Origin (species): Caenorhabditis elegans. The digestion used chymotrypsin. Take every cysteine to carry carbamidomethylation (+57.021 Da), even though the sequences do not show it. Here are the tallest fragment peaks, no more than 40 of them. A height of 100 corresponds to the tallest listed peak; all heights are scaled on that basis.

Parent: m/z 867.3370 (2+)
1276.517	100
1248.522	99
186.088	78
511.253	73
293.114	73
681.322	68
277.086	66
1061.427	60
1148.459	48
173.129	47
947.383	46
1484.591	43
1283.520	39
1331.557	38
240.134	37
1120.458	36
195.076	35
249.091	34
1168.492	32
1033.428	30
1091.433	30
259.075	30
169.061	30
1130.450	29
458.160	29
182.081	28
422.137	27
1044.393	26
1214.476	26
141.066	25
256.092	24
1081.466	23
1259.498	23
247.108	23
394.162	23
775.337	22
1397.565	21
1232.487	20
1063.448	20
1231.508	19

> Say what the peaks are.
169.061	b2-NH3
182.081	y1
186.088	b2
249.091	int. M(ox)E-CO
256.092	b3-NH3
259.075	int. M(ox)E-H2O
277.086	int. M(ox)E
293.114	y2-H2O
394.162	y3-CH4SO
458.160	y3
947.383	b9
1033.428	a10
1044.393	b10-NH3
1061.427	b10
1120.458	a11
1130.450	b11-H2O
1148.459	b11
1168.492	y10-CH4SO
1214.476	y10-H2O
1232.487	y10
1248.522	a12
1259.498	b12-NH3
1276.517	b12
1283.520	y11-CH4SO
1397.565	y12-CH4SO
1484.591	y13-CH4SO

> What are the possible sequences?
#1 ANSNDSSRDNSQM(ox)EY: 99%

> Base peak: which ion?
Assignment for m/z 1276.517: b12, i.e. the first 12 residues (ANSNDSSRDNSQ), charge 1+.

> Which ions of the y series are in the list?
y1, y3 and y10.

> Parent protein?
ZM domain-containing protein (CELE_F56C9.6, H2KY89), residues 184 to 198.